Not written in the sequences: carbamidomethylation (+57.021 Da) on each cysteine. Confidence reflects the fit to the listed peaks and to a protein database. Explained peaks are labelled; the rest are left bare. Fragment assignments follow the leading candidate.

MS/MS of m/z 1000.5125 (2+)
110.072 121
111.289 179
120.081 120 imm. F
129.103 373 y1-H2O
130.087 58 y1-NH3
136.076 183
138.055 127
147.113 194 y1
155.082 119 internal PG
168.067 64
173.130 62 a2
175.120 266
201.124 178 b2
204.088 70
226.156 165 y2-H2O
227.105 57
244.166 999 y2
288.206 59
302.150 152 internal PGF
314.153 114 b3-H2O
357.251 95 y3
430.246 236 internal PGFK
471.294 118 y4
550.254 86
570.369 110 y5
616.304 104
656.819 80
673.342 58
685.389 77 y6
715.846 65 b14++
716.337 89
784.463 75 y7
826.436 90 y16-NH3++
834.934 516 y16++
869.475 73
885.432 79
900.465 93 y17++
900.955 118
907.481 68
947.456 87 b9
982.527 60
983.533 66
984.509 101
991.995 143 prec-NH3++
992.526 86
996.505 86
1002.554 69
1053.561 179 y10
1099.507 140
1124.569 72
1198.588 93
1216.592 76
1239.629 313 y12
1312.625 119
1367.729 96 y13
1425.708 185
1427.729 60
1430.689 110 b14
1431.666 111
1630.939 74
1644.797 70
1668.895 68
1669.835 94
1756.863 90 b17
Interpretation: ISMPGFKGEGPDVDVNLPK [confident]
Modifications: none; Chemical formula: C89H142N22O28S; Theoretical neutral mass: 1999.0085 Da; Mass error: +1.0 ppm; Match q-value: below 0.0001; From protein: Neuroblast differentiation-associated protein AHNAK (AHNAK, Q09666); Position in protein: 2774-2792; Species: Homo sapiens; Order taken from the database: I1-S2, P4-F6, G8-E9, G10-D12

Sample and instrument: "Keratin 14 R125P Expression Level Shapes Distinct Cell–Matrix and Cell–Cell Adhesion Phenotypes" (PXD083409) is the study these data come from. This one is from Homo sapiens. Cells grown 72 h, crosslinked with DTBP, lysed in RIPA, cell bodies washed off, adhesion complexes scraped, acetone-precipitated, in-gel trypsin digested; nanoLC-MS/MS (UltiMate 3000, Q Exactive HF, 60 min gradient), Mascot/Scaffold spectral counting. Sample conditions: material: integrin adhesion complexes from keratinocytes; time: 72 h culture; extract: DTBP-crosslinked integrin adhesion complex isolation, in-gel trypsin digestion. Enzyme used for proteolysis: trypsin. Measured on Q Exactive HF.